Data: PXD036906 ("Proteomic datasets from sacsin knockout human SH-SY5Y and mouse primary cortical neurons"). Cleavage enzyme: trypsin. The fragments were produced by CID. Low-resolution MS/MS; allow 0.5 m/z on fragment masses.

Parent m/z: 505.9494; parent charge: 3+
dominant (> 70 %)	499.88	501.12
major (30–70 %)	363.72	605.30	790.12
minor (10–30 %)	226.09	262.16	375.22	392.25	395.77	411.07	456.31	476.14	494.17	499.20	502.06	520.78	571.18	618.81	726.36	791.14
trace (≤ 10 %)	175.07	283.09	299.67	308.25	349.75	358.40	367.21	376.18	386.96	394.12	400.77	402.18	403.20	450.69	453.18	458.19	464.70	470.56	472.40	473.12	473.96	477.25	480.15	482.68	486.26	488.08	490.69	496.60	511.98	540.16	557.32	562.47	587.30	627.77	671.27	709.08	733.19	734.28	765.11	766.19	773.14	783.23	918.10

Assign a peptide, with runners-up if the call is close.
[TMT6plex]-TAVPQGQETLSR
Confidence in the match: confident
Alternative assignments: none

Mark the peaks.
501.12 = b3 | 499.88 = parent-H2O+++ | 790.12 = y7 | 605.30 = y5 | 363.72 = b5++ | 520.78 = b8++ | 476.14 = y4 | 456.31 = b7++ | 395.77 = y7++ | 618.81 = b10-H2O++ | 392.25 = b6++ | 726.36 = b5 | 262.16 = y2 | 499.20 = y9-H2O++ | 571.18 = b9++ | 375.22 = y3 | 502.06 = b3 M+1 | 791.14 = y7 M+1 | 627.77 = b10++ | 733.19 = y6 | 367.21 = y6++ | 671.27 = b11++ | 402.18 = b2 | 783.23 = b6 | 477.25 = y4 M+1 | 376.18 = y3 M+1 | 175.07 = y1 | 458.19 = y4-H2O | 734.28 = y6 M+1 | 587.30 = y5-H2O

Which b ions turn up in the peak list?
b2, b3, b5, b6, b7, b8, b9, b10 and b11.

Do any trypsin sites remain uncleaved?
Missed sites: 0.

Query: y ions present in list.
y1, y2, y3, y4, y5, y6 and y7.